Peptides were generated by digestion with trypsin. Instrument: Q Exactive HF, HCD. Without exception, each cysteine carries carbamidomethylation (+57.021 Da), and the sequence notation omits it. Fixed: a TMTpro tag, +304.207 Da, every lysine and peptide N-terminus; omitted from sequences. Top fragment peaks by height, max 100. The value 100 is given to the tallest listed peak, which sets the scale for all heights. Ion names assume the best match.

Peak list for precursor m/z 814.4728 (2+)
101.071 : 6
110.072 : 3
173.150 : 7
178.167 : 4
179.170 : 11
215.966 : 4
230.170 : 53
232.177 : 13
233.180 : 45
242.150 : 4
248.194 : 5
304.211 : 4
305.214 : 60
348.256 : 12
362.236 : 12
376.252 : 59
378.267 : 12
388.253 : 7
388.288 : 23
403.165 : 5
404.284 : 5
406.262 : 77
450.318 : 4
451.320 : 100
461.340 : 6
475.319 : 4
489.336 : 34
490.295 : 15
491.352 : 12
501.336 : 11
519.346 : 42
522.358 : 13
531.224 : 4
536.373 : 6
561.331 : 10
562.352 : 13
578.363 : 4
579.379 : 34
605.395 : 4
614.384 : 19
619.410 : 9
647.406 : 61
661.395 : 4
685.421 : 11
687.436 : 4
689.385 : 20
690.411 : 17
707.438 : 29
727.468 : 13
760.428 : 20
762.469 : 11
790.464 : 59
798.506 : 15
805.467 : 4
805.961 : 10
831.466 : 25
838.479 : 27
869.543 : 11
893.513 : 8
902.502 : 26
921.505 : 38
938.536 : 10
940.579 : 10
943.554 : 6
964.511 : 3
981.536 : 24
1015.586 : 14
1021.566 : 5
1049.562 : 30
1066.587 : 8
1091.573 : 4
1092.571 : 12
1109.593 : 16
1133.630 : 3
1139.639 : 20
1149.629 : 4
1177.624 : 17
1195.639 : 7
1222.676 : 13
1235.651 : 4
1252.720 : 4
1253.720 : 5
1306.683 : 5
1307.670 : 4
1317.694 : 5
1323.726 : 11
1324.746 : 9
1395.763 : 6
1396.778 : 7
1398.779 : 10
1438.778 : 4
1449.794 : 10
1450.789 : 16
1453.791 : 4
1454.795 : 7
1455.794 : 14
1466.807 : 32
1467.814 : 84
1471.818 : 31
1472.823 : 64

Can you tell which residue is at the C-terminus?
Lysine (K)

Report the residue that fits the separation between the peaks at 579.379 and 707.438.
A residue mass of 128.059, that of glutamine (Q), matches the observed gap of 128.059.

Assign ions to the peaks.
451.320 [y1]; 579.379 [y2]; 707.438 [y3]; 838.479 [y4]; 981.536 [y5]; 1109.593 [y6]; 1222.676 [y7]; 406.262 [b1]; 519.346 [b2]; 647.406 [b3]; 790.464 [b4]; 921.505 [b5]; 1049.562 [b6]; 1177.624 [b7]; 562.352 [y2-NH3]; 690.411 [y3-NH3]; 964.511 [y5-NH3]; 1092.571 [y6-NH3]; 501.336 [b2-H2O]; 378.267 [a1]; 491.352 [a2]; 619.410 [a3]; 762.469 [a4]; 893.513 [a5]; 1021.566 [a6]; 1149.629 [a7]; 805.467 [prec-H2O(2+)]; 805.961 [prec-NH3(2+)]; 403.165 [int. QE(me)M]; 531.224 [int. QE(me)MQ]; 101.071 [immonium Q]; 305.214 [intact tag]

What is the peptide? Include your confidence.
TIQE(me)MQQK
Confidence: good, 90%

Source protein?
Alpha-actinin-4 (ACTN4, O43707), residues 324 to 331.